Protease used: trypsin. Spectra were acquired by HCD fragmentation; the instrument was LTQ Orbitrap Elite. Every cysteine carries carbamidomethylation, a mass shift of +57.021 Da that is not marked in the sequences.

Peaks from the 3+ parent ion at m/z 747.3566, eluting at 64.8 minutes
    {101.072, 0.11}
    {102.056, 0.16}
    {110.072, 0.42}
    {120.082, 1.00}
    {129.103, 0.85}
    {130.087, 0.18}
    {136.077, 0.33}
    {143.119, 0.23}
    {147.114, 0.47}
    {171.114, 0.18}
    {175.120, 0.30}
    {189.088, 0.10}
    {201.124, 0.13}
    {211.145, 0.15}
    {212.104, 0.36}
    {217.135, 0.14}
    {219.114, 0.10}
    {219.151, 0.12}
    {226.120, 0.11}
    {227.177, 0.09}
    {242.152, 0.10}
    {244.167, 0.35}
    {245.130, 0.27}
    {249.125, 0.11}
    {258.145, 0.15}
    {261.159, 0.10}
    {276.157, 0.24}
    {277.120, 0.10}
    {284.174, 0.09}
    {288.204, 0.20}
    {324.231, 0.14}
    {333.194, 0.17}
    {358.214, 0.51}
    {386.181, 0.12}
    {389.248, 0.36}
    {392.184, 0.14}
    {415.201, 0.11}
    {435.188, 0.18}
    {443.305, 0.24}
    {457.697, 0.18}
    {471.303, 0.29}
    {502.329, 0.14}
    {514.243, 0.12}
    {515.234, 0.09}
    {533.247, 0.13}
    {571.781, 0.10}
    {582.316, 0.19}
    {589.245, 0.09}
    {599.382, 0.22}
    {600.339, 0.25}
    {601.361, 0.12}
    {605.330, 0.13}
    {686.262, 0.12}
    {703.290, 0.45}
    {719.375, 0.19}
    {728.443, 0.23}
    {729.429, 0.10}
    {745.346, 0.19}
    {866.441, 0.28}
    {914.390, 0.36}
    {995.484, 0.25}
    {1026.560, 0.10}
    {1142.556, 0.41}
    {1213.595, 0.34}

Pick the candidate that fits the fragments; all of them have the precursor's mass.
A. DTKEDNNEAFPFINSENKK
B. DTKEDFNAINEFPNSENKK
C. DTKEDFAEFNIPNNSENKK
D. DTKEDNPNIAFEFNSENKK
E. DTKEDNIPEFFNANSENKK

D, namely DTKEDNPNIAFEFNSENKK. Matches (b and y ions) = 6 for A, 5 for B, 5 for C, 14 for D and 6 for E.

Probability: 99%
Interpreted peaks: 102.056 imm(E) | 120.082 imm(F) | 129.103 y1-H2O | 130.087 y1-NH3 | 147.114 y1 | 189.088 a2 | 389.248 y3 | 457.697 b8++ | 514.243 b9++ | 571.781 y9++ | 589.245 b5 | 605.330 y5 | 686.262 b6-NH3 | 703.290 b6 | 719.375 y6 | 866.441 y7 | 914.390 b8 | 995.484 y8 | 1142.556 y9 | 1213.595 y10